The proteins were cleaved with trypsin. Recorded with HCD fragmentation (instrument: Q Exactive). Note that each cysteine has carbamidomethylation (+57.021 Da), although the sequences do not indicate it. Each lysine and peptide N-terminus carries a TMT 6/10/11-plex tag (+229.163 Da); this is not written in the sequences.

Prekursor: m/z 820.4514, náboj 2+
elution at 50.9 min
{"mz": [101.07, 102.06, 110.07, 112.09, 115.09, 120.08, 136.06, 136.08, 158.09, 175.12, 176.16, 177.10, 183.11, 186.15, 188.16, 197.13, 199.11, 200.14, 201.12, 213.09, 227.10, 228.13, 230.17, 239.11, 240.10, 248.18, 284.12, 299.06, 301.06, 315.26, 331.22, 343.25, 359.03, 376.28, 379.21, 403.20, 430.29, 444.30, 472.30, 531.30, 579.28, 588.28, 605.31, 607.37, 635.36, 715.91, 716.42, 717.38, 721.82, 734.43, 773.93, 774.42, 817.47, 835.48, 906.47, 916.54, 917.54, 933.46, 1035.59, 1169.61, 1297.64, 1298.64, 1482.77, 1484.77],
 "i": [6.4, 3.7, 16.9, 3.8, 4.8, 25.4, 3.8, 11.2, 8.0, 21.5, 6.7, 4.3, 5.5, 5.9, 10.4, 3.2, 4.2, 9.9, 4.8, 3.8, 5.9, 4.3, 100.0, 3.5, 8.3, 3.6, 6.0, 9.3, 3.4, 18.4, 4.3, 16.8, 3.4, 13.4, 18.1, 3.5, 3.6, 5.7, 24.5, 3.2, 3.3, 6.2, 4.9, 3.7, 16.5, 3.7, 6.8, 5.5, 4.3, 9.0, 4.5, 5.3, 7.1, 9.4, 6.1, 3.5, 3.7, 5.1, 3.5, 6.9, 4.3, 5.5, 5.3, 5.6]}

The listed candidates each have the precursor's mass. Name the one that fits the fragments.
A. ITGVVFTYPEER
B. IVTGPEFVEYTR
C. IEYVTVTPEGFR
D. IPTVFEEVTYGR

C, which is IEYVTVTPEGFR.

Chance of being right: 0.99
Peaks accounted for:
102.06 → E immonium
112.09 → R-NH3 immonium
120.08 → F immonium
136.08 → Y immonium
158.09 → y1-NH3
175.12 → y1
183.11 → internal-VT-H2O
199.11 → internal-TP
201.12 → internal-VT
227.10 → internal-PE
230.17 → intact tag
284.12 → internal-PEG
315.26 → a1
343.25 → b1
379.21 → y3
444.30 → a2
472.30 → b2
588.28 → y5-NH3
605.31 → y5
607.37 → a3
635.36 → b3
716.42 → b4-H2O
734.43 → b4
817.47 → b5-H2O
835.48 → b5
906.47 → y8
916.54 → b6-H2O
917.54 → b6-H2O 13C
1035.59 → b7
1297.64 → y11
1298.64 → y11 13C